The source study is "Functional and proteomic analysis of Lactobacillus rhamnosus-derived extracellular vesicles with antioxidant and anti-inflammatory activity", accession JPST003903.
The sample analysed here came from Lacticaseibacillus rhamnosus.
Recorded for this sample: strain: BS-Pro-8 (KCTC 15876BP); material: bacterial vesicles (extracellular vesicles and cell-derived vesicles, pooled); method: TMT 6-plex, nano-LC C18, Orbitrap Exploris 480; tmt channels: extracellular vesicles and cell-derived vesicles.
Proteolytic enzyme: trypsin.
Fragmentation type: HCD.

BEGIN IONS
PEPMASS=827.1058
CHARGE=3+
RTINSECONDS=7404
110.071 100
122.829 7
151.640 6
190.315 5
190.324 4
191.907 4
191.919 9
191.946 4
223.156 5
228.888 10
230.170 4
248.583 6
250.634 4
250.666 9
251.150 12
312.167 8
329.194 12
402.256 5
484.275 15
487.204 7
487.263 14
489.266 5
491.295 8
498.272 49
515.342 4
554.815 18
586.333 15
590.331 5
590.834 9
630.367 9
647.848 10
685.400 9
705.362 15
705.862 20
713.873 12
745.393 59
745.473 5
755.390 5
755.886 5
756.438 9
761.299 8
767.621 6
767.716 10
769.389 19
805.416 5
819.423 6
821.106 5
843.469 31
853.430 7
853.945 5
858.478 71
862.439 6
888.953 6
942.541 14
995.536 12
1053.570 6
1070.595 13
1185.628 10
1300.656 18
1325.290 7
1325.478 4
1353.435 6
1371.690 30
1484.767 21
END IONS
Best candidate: (tmt)-TAIN(deam)DLHLADDQVSAVVGTPGR
Confidence in the match: 0.99
Other possibilities: none found
Error: +1.6 ppm
Intensity explained: 77%
Bond coverage: 17 of 21
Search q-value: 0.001
Ion assignments: y3 329.19, y5 487.26, y6 586.33, y7 685.40, y8 756.44, y9 843.47, y10 942.54, y11 1070.60, y12 1185.63, y13 1300.66, y14 1371.69, y15 1484.77, b2 402.26, b3 515.34, b4 630.37, b5 745.39, b6 858.48, b7 995.54, b7++ 498.27, b8++ 554.82, b9++ 590.33, b10++ 647.85, b11++ 705.36, b12++ 769.39, b14++ 862.44, y3-NH3 312.17, y11-NH3 1053.57, b7-H2O++ 489.27, b14-H2O++ 853.43, b15-H2O++ 888.95, p-H2O+++ 821.11, int. LH-CO 223.16, int. LH 251.15, imm. H 110.07, tag ion 230.17, b11++ isotope 705.86